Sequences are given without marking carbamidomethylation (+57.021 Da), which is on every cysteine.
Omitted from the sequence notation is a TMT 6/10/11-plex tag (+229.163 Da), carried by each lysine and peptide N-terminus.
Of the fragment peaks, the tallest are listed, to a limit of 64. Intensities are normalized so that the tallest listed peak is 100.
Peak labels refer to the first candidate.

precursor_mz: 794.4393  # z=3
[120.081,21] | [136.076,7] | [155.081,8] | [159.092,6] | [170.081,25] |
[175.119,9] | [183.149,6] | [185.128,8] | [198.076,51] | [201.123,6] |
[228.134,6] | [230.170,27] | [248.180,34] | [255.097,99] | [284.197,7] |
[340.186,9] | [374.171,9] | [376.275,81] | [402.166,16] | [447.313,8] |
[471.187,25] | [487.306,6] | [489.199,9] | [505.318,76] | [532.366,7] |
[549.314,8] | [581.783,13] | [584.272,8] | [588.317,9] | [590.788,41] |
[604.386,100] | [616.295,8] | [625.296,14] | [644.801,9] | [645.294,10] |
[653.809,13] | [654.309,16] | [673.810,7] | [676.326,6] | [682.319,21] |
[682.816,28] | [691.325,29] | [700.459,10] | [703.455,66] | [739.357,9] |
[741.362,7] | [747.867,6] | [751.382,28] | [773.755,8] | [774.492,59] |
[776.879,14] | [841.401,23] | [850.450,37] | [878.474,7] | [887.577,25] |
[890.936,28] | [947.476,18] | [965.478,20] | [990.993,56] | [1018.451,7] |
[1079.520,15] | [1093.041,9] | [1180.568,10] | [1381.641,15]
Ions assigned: y1 at 376.275 | y2 at 505.318 | y3 at 604.386 | y4 at 703.455 | y5 at 774.492 | y6 at 887.577 | b4 at 588.317 | b5 at 751.382 | b6 at 850.450 | b7 at 965.478 | b8 at 1079.520 | b9 at 1180.568 | b12 at 1381.641 | y2-H2O at 487.306 | LA internal at 185.128 | GGL internal at 228.134 | GLL internal at 284.197 | imm Y at 136.076 | tag ion at 230.170
Match: DVGSYVDNTSGGLLAVVEK
Chance of being right: 99%
Other contenders: nothing close
Modifications: only the fixed ones
Elemental formula: C99[13C]8H175N23[15N]2O35
Calculated monoisotopic mass: 2380.2892 Da
Explained intensity: 44%
Bond coverage: 13 of 18
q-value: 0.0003
Observed mass: 2380.296 Da

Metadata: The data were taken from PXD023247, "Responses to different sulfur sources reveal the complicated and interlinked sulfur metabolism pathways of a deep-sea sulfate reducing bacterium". Taxon: Oceanidesulfovibrio marinus. Experimental condition: run type: fraction series; strain: CS1; material: cells. enzyme=trypsin. Instrument used: Q Exactive Plus. Fragmentation used: HCD.